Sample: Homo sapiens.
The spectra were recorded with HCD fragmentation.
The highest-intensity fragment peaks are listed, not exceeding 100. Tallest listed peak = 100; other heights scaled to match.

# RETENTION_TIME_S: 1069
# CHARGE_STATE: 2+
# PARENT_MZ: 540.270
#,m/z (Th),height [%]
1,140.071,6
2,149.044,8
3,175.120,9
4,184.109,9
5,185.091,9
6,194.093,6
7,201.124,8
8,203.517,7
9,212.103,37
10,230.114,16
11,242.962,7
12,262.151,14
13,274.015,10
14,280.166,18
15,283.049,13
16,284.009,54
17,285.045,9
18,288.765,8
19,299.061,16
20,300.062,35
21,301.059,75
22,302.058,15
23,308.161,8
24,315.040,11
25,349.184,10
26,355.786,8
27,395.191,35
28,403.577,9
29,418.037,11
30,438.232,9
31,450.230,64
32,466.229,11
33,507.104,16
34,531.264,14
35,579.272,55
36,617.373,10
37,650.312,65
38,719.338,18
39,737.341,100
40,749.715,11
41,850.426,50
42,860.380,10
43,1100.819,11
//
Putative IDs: {"QTLSAETSSR": "99%"}
Elemental formula: C42H74N14O19; Calculated mass: 1078.5255 Da; Matched intensity: 50%; Protein: Mucin-20 (MUC20, Q8N307); Position in protein: 58-67
Peak identities: y(1) at 175.120, int(LS) at 201.124, b(2)-H2O at 212.103, b(2) at 230.114, y(2) at 262.151, y(3) at 349.184, y(4) at 450.230, parent-H2O++ at 531.264, y(5) at 579.272, y(6) at 650.312, y(7)-H2O at 719.338, y(7) at 737.341, y(8) at 850.426